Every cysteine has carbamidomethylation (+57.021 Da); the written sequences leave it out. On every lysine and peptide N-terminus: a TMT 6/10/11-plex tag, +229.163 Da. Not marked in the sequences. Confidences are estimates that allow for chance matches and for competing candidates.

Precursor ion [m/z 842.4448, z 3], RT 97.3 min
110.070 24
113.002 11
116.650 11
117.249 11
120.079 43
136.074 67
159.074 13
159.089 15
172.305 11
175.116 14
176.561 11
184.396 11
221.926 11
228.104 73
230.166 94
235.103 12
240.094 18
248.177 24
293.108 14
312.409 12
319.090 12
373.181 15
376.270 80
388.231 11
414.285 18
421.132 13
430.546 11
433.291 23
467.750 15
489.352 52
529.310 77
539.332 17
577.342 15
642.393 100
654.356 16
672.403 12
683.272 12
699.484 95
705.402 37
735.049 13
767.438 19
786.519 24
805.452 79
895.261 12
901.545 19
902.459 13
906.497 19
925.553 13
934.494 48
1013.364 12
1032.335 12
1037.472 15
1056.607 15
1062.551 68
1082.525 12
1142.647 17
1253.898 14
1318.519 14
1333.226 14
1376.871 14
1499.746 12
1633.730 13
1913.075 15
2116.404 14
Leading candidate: AIDIYEQVGTSAM(+15.99)DSPLLK [99%]
Mods: oxidation on M13
Elemental formula: C106[13C]8H187N23[15N]2O36S
Calculated monoisotopic mass: 2524.3500 Da
Precursor mass error: -14.8 ppm
Intensity explained: 54%
From protein: Alpha-soluble NSF attachment protein (Napa, Q9DB05)
Position in protein: 181-199
Residues the ladder does not order: A1-I2, V8-M13, P16-L17
Interpreted peaks:
- Imm-Y, 136.074
- int. GT, 159.074
- intact tag, 230.166
- int. YE, 293.108
- y(1), 376.270
- b(2), 414.285
- int. SAM(+15.99)D, 421.132
- y(2), 489.352
- b(3), 529.310
- b(4), 642.393
- y(4), 699.484
- y(5), 786.519
- b(5), 805.452
- y(6), 901.545
- a(6), 906.497
- b(6), 934.494
- b(7), 1062.551
- y(9)-CH4SO, 1142.647

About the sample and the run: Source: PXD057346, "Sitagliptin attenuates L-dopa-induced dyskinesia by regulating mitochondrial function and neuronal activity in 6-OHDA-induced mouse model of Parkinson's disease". The sample was obtained from Mus musculus. Conditions of this sample: run type: fraction series; material: striatum; mixed conditions: vehicle + L-dopa and sitagliptin + L-dopa; fraction: fraction 03. enzyme=trypsin. Data were collected with HCD fragmentation on Orbitrap Exploris 240.